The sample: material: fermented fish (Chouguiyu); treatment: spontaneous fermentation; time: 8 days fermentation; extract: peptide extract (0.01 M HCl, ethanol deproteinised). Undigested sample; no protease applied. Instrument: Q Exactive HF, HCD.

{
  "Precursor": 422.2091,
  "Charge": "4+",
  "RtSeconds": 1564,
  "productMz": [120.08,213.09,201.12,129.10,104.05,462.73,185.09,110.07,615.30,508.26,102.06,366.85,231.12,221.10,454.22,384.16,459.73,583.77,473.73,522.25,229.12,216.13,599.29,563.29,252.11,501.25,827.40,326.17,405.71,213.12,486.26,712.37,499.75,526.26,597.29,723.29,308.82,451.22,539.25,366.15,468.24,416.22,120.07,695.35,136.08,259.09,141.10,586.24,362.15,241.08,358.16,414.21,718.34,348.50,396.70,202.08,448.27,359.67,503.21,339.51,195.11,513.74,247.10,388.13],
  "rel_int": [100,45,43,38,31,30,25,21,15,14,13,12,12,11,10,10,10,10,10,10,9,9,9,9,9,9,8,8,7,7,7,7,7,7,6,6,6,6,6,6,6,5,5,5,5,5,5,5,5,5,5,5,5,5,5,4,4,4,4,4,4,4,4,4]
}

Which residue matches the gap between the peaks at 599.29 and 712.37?
Difference 113.08, in line with leucine or isoleucine (L/I) (residue mass 113.08).

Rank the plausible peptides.
KVEEEFPDLSKHNN (high)

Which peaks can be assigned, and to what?
102.06 -> immonium E, 110.07 -> immonium H, 120.08 -> immonium F, 247.10 -> y2, 308.82 -> y8^3, 326.17 -> int(PDL), 366.15 -> y3-18, 384.16 -> y3, 388.13 -> int(EEE), 414.21 -> y7^2, 454.22 -> y8-17^2, 462.73 -> y8^2, 468.24 -> b4-18, 486.26 -> b4, 503.21 -> int(EEFP), 597.29 -> b5-18, 599.29 -> y5, 615.30 -> b5, 712.37 -> y6, 827.40 -> y7

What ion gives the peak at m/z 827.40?
m/z 827.40 is y7: the last 7 residues (DLSKHNN), charge 1+.

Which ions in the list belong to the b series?
b4 and b5.

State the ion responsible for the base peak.
Assignment for m/z 120.08: immonium F, i.e. the immonium ion of phenylalanine.

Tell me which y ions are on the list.
y2, y3, y5, y6, y7 and y8.